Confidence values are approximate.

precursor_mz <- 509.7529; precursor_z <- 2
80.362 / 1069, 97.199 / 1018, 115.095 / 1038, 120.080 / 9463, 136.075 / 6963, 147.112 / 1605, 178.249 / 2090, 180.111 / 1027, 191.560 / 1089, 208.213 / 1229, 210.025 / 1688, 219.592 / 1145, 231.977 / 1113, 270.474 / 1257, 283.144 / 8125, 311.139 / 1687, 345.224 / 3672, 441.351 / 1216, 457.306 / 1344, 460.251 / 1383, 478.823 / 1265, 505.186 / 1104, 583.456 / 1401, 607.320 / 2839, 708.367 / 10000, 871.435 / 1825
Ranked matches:
1. FYTFDIGR (almost certain)
Mass error: -0.7 ppm
Bonds covered: 5 of 7
Residues whose order the peaks leave open: I6-R8
Matched peaks:
  120.080 imm. F
  136.075 imm. Y
  283.144 a2
  311.139 b2
  345.224 y3
  460.251 y4
  607.320 y5
  708.367 y6
  871.435 y7

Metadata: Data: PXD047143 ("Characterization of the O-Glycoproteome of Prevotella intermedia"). The specimen is from Prevotella intermedia ATCC 25611 = DSM 20706. The sample: strain: ATCC 25611. Proteolysis was carried out with trypsin. Recorded on Orbitrap Fusion Lumos.